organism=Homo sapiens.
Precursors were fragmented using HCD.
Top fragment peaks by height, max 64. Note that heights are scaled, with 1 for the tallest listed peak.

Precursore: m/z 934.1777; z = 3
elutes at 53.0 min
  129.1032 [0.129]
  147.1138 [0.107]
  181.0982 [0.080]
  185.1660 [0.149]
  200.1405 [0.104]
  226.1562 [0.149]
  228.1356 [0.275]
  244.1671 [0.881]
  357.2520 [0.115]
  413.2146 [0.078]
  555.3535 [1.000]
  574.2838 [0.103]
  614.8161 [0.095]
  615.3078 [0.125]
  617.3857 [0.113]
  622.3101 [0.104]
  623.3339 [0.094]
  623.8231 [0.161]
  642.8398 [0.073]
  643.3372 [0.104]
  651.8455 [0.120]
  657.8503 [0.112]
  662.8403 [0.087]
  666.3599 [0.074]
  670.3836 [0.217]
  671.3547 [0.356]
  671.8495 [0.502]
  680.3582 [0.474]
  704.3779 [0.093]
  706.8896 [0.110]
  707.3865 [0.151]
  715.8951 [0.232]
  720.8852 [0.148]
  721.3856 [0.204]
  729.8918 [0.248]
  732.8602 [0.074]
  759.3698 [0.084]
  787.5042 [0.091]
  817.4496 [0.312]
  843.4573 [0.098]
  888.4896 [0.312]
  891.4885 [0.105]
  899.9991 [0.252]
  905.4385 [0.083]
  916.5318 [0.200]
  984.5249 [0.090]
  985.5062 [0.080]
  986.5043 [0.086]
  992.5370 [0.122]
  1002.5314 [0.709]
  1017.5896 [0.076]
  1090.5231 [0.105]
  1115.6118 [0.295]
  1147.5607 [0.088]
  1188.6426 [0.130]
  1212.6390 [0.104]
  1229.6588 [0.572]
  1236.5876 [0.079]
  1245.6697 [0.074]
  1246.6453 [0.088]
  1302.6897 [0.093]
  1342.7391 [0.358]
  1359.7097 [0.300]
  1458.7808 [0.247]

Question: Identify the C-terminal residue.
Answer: Lysine, K.

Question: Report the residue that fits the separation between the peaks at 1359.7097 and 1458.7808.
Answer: The gap is 99.0711, which matches valine (V), residue mass 99.0684.

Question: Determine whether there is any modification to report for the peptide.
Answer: No, none.

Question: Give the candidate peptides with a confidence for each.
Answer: LVGPHLGLETGNGGGVINLNAFDPTLPK
ID confidence: confident
Competing matches: n/a

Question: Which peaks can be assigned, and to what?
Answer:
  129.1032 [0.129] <y1-H2O>
  147.1138 [0.107] <y1>
  181.0982 [0.080] <none>
  185.1660 [0.149] <a2>
  200.1405 [0.104] <internal-IN-CO>
  226.1562 [0.149] <y2-H2O>
  228.1356 [0.275] <internal-IN>
  244.1671 [0.881] <y2>
  357.2520 [0.115] <y3>
  413.2146 [0.078] <internal-NLNA>
  555.3535 [1.000] <y5>
  574.2838 [0.103] <none>
  614.8161 [0.095] <none>
  615.3078 [0.125] <none>
  617.3857 [0.113] <b6>
  622.3101 [0.104] <none>
  623.3339 [0.094] <b13^2+>
  623.8231 [0.161] <none>
  642.8398 [0.073] <b14-H2O^2+>
  643.3372 [0.104] <b14-NH3^2+>
  651.8455 [0.120] <b14^2+>
  657.8503 [0.112] <none>
  662.8403 [0.087] <none>
  666.3599 [0.074] <none>
  670.3836 [0.217] <y6>
  671.3547 [0.356] <b15-H2O^2+>
  671.8495 [0.502] <b15-NH3^2+>
  680.3582 [0.474] <b15^2+>
  704.3779 [0.093] <none>
  706.8896 [0.110] <none>
  707.3865 [0.151] <none>
  715.8951 [0.232] <none>
  720.8852 [0.148] <b16-H2O^2+>
  721.3856 [0.204] <b16-NH3^2+>
  729.8918 [0.248] <b16^2+>
  732.8602 [0.074] <none>
  759.3698 [0.084] <none>
  787.5042 [0.091] <none>
  817.4496 [0.312] <y7>
  843.4573 [0.098] <b18^2+>
  888.4896 [0.312] <y8>
  891.4885 [0.105] <b19-NH3^2+>
  899.9991 [0.252] <b19^2+>
  905.4385 [0.083] <none>
  916.5318 [0.200] <b9>
  984.5249 [0.090] <y9-H2O>
  985.5062 [0.080] <y9-NH3>
  986.5043 [0.086] <y9-NH3 isotope>
  992.5370 [0.122] <b21^2+>
  1002.5314 [0.709] <y9>
  1017.5896 [0.076] <none>
  1090.5231 [0.105] <none>
  1115.6118 [0.295] <y10>
  1147.5607 [0.088] <none>
  1188.6426 [0.130] <b12>
  1212.6390 [0.104] <y11-NH3>
  1229.6588 [0.572] <y11>
  1236.5876 [0.079] <none>
  1245.6697 [0.074] <b13>
  1246.6453 [0.088] <none>
  1302.6897 [0.093] <b14>
  1342.7391 [0.358] <y12>
  1359.7097 [0.300] <b15>
  1458.7808 [0.247] <b16>

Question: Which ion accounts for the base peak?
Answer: The m/z 555.3535 peak is y5, meaning the last 5 residues (PTLPK), charge 1+.

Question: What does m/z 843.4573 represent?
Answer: What appears at m/z 843.4573 is b18^2+, namely the first 18 residues (LVGPHLGLETGNGGGVIN), charge 2+.